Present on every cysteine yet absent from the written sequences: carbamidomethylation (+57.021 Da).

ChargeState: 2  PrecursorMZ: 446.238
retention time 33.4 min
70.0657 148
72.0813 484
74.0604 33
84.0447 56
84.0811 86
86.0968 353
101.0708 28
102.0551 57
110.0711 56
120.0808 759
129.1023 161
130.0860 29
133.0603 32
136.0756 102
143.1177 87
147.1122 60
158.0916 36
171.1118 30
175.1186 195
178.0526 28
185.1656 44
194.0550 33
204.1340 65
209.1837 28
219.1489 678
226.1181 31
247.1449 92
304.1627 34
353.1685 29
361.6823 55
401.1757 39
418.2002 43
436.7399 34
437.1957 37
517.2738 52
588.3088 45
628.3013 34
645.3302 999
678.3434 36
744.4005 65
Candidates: {"FVGAVNER": 0.99}
Modifications: none; Chemical formula: C39H62N12O12; Intensity explained: 72%; From protein: TetR family transcriptional regulator (RAM_00425, A0A9R0U4X3); Residues: 86-93; Protein's organism: Amycolatopsis mediterranei; Residues the ladder does not order: none
What each peak is: 645.3302 is y6, 120.0808 is imm F, 219.1489 is a2, 72.0813 is imm V, 175.1186 is y1, 247.1449 is b2, 143.1177 is internal AV-CO, 744.4005 is y7, 102.0551 is imm E, 84.0447 is imm E-H2O, 517.2738 is y4, 588.3088 is b6, 418.2002 is y3, 401.1757 is y3-NH3, 158.0916 is y1-NH3, 628.3013 is y6-NH3, 304.1627 is b3, 171.1118 is internal AV

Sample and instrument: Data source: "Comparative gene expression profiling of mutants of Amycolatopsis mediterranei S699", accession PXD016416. The sample comes from Amycolatopsis mediterranei S699. The sample: material: cells. Proteins were cut into peptides with trypsin. The spectra were recorded on Q Exactive.